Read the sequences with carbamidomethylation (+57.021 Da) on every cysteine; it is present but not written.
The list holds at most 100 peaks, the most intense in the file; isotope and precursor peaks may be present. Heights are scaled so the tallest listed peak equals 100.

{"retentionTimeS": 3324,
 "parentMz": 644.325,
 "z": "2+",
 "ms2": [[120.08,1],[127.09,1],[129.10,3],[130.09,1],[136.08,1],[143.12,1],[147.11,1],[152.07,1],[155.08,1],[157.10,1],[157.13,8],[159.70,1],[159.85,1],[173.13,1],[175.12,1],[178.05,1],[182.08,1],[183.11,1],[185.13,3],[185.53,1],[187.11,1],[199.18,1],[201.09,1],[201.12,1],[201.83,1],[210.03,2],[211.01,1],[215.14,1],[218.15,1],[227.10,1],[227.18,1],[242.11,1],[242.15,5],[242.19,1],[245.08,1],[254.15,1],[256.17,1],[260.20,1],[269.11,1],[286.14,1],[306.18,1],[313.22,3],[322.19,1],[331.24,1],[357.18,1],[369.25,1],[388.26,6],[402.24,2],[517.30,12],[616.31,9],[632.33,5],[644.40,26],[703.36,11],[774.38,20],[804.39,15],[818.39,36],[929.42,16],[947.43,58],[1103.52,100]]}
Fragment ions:
147.11  y1
260.20  y2
331.24  y3
388.26  y4
517.30  y5
632.33  y6
703.36  y7
818.39  y8
947.43  y9
1103.52  y11
185.13  b2
242.15  b3
129.10  y1-H2O
130.09  y1-NH3
242.19  y2-H2O
313.22  y3-H2O
929.42  y9-H2O
157.13  a2
157.10  int(GV)
245.08  int(ED)
286.14  int(GVE)
Possible peptides:
* AIGVEDADEGALK | 99%
Molecular formula: C54H90N14O22 | Theoretical neutral mass: 1286.6354 Da | Explained intensity: 75% | Bond coverage: 11 of 12 | Source protein: Collagen alpha-3(VI) chain (COL6A3, P12111) | Species: Homo sapiens | Precursor neutral mass: 1286.635 Da

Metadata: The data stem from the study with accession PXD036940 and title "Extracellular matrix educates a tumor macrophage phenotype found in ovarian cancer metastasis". Sampled organism(s): Homo sapiens. Sample conditions: clinical group: ovarian cancer metastasis; extract: ECM enrichment, urea solubilization, trypsin digest. Proteolysis: trypsin. Spectra were acquired on Q Exactive.